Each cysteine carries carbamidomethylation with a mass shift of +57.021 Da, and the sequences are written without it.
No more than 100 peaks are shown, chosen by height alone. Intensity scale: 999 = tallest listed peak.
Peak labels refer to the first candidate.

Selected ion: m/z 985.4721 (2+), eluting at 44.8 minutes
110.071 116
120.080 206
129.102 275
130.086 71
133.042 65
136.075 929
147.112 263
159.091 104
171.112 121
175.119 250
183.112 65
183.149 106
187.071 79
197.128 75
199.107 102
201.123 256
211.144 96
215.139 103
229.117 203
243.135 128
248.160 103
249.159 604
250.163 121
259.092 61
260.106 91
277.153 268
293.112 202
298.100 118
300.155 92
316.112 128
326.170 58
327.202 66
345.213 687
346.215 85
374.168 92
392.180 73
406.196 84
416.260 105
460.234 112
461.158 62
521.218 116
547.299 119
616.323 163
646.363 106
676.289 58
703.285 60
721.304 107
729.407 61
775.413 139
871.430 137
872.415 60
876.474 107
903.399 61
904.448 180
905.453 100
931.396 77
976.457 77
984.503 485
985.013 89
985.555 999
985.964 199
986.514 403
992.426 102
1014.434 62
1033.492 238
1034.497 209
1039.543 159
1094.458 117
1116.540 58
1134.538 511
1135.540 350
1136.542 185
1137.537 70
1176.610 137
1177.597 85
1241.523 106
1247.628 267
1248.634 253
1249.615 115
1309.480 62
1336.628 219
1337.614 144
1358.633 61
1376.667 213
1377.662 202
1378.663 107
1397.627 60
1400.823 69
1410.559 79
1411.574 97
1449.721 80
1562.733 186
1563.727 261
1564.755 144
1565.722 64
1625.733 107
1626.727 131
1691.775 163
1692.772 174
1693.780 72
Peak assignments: 110.071 = Imm-H; 120.080 = Imm-F; 129.102 = y1-18; 130.086 = y1-17; 133.042 = Imm-C(cam); 136.075 = Imm-Y; 147.112 = y1; 201.123 = a2; 229.117 = b2; 248.160 = y2; 327.202 = y3-18; 345.213 = y3; 346.215 = y3 13C; 374.168 = b3-18; 392.180 = b3; 406.196 = int(YEI); 460.234 = y4; 461.158 = int(CHY); 521.218 = b4; 616.323 = y6; 729.407 = y7; 871.430 = y14^2; 876.474 = y8; 903.399 = b15-18^2; 931.396 = b7; 976.457 = p-18^2; 1039.543 = y9; 1094.458 = b8; 1176.610 = y10; 1241.523 = b9; 1336.628 = y11; 1449.721 = y12; 1625.733 = b13; 1626.727 = b13 13C
Possible sequences:
1. EVYEICHYFLGVDPTK (prob. 99%)
PTMs: only the fixed ones; Elemental formula: C91H132N20O27S; Precursor mass error: +0.3 ppm

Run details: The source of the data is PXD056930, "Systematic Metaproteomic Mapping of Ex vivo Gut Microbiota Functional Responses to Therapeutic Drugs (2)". Sample details: organism: human gut metagenome; material: feces (ex vivo cultured gut microbiota). Proteins were subjected to digestion with trypsin. Spectra from Orbitrap Exploris 480, fragmentation method HCD.